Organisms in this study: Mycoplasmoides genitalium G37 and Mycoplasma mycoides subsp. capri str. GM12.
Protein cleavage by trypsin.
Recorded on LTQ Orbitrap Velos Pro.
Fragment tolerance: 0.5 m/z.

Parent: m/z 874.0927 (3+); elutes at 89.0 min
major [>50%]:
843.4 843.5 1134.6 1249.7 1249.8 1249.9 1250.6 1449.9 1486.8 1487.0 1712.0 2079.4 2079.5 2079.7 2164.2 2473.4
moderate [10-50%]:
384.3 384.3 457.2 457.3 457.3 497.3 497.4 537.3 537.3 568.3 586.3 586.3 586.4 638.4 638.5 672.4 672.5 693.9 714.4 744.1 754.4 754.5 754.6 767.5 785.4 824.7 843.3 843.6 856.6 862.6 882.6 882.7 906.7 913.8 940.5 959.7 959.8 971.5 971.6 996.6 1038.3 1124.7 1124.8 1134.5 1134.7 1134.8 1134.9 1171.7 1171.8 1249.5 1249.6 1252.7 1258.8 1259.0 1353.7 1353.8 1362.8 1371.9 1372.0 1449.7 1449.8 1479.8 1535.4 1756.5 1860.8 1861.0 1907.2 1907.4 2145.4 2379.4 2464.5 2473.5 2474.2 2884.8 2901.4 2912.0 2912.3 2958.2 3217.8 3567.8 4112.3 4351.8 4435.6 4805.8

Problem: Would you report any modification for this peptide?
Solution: Modifications to report: none.

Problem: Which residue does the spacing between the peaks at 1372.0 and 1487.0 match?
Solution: Spacing 115.0 -> aspartate (D), residue mass 115.0.

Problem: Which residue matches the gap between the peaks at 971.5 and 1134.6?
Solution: Gap: 163.1 | Match: tyrosine (Y) | Residue mass: 163.1

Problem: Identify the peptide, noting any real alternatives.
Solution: VKEDTISGEVLSIDYQEQEFYK (99%)

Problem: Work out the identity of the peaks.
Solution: 457.3: y3, 586.3: y4, 714.4: y5, 744.1: b14²⁺, 843.5: y6, 959.7: b9, 971.5: y7, 1134.6: y8, 1171.7: b11, 1249.8: y9, 1258.8: b12, 1353.8: b13-H2O, 1362.8: y10, 1372.0: b13, 1449.9: y11, 1487.0: b14, 1907.2: b17, 2164.2: b19

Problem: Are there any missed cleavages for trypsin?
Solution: 1 found, after K2.

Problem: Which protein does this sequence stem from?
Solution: Lipoprotein B (lppB, Q647J0, Mycoplasma mycoides), residues 274 to 295.

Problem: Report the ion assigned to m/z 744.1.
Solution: m/z: 744.1 | Ion: b14²⁺ | Description: the first 14 residues (VKEDTISGEVLSID), charge 2+